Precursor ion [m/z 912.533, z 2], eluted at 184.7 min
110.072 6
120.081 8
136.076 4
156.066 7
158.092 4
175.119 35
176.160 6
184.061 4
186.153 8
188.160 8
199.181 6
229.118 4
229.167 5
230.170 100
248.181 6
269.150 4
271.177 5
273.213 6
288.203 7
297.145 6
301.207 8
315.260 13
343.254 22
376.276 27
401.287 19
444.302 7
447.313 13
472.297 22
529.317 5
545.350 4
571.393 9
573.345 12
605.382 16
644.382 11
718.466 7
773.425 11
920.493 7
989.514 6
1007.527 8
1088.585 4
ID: [+229.1629]-LETAEFSVLGTAK[+229.1629], probability 0.99
Theoretical neutral mass: 1823.0446 Da
Cleavages seen: 11 of 12
Protein match: Heat shock protein 60 (EMIHUDRAFT_459873, R1D6F2)
Protein positions: 350-362
Taxon: Emiliania huxleyi
Precursor neutral mass: 1823.051 Da
Peak annotations:
| m/z | ion |
|---|---|
| 376.276 | y_1 |
| 447.313 | y_2 |
| 605.382 | y_4 |
| 718.466 | y_5 |
| 343.254 | b_1 |
| 472.297 | b_2 |
| 573.345 | b_3 |
| 644.382 | b_4 |
| 773.425 | b_5 |
| 920.493 | b_6 |
| 1007.527 | b_7 |
| 989.514 | b_7-H2O |
| 1088.585 | b_8-H2O |
| 315.260 | a_1 |
| 444.302 | a_2 |
| 545.350 | a_3 |
| 120.081 | imm. F |
| 230.170 | tag ion |

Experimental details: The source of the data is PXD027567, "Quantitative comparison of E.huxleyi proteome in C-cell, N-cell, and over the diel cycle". Organism of origin: Emiliania huxleyi. The digestion used trypsin. Setup: Q Exactive HF, HCD.